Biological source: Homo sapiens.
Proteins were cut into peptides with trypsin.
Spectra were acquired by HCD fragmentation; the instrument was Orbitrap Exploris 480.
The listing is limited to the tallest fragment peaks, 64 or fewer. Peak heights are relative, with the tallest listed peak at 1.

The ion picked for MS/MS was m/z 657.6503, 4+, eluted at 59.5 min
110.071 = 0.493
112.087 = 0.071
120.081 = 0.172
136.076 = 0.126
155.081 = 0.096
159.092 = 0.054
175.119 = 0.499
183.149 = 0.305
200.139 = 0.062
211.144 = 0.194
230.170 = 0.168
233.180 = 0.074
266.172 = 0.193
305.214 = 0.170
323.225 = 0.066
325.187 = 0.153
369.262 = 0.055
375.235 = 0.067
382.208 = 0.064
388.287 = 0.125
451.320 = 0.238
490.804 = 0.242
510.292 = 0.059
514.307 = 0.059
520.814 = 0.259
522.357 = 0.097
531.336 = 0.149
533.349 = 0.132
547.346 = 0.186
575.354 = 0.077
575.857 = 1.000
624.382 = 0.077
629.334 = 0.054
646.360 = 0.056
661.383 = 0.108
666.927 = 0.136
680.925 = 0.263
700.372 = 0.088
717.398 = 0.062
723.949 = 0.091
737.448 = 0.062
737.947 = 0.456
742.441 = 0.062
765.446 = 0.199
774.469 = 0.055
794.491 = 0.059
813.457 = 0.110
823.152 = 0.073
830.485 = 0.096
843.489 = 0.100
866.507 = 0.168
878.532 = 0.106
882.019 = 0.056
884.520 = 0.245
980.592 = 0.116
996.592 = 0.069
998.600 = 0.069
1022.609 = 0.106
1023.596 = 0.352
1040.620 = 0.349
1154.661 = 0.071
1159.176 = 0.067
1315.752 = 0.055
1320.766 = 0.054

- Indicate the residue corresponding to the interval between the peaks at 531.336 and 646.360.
  For a gap of 115.024, the match is aspartate (D), with residue mass 115.027.

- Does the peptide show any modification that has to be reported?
  Yes. What should be reported: a TMTpro tag on the N-terminus and a TMTpro tag on K1.

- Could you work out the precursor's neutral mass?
  The calculation (m/z − 1.00728) × 4 returns 2626.572 Da.

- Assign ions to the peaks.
  175.119	y(1)
531.336	y(4)
266.172	y(4)++
646.360	y(5)
717.398	y(6)
830.485	y(7)
1040.620	y(9)
520.814	y(9)++
369.262	b(1)++
980.592	b(4)
490.804	b(4)++
547.346	b(5)++
575.857	b(6)++
624.382	b(7)++
680.925	b(8)++
737.947	b(9)++
794.491	b(10)++
514.307	y(4)-NH3
629.334	y(5)-NH3
700.372	y(6)-NH3
813.457	y(7)-NH3
1022.609	y(9)-H2O
1023.596	y(9)-NH3
155.081	internal GP
183.149	internal PL-CO
211.144	internal PL
325.187	internal PLN
382.208	internal GPLN
510.292	internal PLLAD
112.087	imm R-NH3
305.214	tag ion

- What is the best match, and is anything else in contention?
  (+304.21)-K(+304.21)EGGLGPLNIPLLADVTRR
Estimated confidence: high

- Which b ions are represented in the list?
  b1, b4, b5, b6, b7, b8, b9 and b10.

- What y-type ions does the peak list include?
  y1, y4, y5, y6, y7 and y9.

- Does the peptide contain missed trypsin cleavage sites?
  2, C-terminal to K1 and R18.